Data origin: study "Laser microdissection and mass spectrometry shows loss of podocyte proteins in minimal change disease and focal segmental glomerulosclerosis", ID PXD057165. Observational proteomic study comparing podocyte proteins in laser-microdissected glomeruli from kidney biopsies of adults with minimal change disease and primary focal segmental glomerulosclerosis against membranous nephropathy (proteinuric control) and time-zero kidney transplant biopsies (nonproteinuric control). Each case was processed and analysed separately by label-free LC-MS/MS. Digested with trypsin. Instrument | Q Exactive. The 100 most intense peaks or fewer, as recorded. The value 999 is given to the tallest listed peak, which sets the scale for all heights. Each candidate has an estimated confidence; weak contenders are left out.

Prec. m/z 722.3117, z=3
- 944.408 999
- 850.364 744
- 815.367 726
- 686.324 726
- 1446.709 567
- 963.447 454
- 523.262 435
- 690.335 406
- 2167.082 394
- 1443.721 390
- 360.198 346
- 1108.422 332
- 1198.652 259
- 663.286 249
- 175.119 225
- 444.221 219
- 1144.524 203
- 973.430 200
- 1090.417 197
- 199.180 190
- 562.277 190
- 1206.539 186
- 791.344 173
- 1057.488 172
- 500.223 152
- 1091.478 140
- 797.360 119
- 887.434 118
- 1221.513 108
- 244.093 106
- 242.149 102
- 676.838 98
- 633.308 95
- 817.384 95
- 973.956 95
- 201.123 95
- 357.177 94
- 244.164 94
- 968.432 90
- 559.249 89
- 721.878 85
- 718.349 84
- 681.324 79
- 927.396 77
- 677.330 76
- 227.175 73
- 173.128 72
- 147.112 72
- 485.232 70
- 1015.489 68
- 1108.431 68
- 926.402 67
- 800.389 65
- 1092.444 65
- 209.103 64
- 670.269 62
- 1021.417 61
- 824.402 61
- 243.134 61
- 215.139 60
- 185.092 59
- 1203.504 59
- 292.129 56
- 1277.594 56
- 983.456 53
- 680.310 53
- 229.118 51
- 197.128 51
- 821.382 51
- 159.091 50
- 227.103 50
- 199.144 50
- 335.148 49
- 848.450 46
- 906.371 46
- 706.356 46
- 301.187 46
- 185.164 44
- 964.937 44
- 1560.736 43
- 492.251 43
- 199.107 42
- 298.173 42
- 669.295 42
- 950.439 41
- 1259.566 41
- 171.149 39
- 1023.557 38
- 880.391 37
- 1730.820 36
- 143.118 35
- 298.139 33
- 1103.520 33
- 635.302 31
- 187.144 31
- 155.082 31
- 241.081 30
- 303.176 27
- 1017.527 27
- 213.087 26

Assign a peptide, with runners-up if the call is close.
AHSGFYQDDSLEEYYGQR
Confidence in the match: 99%

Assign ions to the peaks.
[(944.408, "y7"), (815.367, "y6"), (686.324, "y5"), (523.262, "y4"), (360.198, "y3"), (663.286, "b6"), (175.119, "y1"), (1144.524, "y9"), (1090.417, "b10-H2O"), (791.344, "b7"), (1057.488, "y8"), (500.223, "b5"), (797.360, "y6-H2O"), (1221.513, "b11"), (1108.431, "b10"), (926.402, "y7-H2O"), (209.103, "b2"), (1203.504, "b11-H2O"), (292.129, "int SGF"), (335.148, "b4-H2O"), (906.371, "b8"), (669.295, "y5-NH3"), (303.176, "y2")]